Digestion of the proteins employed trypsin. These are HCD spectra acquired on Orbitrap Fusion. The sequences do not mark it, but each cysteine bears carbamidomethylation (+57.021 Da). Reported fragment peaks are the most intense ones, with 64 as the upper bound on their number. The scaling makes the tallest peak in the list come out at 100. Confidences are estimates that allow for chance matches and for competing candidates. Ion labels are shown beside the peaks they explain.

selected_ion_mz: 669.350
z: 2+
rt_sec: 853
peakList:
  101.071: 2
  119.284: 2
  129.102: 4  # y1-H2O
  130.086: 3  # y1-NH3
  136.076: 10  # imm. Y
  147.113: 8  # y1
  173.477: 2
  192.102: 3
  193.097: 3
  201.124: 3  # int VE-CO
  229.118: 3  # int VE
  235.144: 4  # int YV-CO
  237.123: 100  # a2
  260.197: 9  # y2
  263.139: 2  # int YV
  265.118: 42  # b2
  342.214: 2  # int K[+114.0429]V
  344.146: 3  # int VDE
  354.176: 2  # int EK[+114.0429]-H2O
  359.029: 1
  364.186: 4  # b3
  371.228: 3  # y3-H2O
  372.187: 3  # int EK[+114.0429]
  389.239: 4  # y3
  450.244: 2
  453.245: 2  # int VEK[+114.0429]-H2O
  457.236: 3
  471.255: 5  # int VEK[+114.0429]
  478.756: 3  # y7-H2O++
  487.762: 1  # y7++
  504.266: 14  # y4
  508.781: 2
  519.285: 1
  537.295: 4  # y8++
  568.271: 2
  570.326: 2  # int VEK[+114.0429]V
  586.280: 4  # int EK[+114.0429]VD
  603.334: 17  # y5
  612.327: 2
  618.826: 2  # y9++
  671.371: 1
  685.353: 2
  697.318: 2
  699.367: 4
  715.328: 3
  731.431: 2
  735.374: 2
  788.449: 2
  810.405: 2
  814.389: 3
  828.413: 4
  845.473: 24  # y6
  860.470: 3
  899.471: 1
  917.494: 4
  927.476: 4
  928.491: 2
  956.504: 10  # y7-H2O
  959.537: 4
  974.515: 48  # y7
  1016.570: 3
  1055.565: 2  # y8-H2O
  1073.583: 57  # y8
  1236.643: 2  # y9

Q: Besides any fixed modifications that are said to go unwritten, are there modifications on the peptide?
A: Yes, namely a diglycine remnant of ubiquitin on K5.

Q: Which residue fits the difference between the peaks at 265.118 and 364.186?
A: With a residue mass of 99.068, valine (V) matches the gap of 99.068.

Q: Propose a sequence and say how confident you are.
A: TYVEK[+114.0429]VDELK - 99%

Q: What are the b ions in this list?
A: b2 and b3.

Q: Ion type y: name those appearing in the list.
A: y1, y2, y3, y4, y5, y6, y7, y8 and y9.